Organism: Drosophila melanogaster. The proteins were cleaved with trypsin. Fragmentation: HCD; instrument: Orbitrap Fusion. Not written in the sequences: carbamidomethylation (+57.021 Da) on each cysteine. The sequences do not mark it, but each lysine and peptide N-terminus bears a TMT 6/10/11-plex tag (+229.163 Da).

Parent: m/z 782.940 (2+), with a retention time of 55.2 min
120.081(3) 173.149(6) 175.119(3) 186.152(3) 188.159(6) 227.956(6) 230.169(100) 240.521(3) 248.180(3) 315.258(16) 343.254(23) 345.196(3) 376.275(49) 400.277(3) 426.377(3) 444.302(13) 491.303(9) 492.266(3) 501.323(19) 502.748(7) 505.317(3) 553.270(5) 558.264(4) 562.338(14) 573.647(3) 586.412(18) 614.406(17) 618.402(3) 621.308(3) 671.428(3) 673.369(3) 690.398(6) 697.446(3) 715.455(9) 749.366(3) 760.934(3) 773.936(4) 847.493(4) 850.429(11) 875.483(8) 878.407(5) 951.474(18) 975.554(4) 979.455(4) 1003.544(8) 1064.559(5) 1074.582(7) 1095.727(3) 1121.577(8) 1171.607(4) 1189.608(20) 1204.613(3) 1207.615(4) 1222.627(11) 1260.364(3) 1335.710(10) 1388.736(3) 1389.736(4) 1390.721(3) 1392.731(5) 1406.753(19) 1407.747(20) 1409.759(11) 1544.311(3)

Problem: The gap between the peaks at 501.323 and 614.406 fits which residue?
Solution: The residue matching the gap of 113.083 is leucine or isoleucine (L/I), residue mass 113.084.

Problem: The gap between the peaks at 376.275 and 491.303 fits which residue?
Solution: The interval measures 115.028 and matches aspartate (D), residue mass 115.027.

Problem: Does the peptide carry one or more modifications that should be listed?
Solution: Modifications to report: none.

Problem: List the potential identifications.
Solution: LTGITCQADK (high)

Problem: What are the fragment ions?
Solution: 376.275 y1, 491.303 y2, 562.338 y3, 690.398 y4, 850.429 y5, 951.474 y6, 1064.559 y7, 1121.577 y8, 1222.627 y9, 343.254 b1, 444.302 b2, 501.323 b3, 614.406 b4, 715.455 b5, 875.483 b6, 1003.544 b7, 1074.582 b8, 1189.608 b9, 673.369 y4-17, 1204.613 y9-18, 697.446 b5-18, 315.258 a1, 586.412 a4, 847.493 a6, 975.554 a7, 773.936 prec-18^2, 230.169 tag ion

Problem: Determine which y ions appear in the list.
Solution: y1, y2, y3, y4, y5, y6, y7, y8 and y9.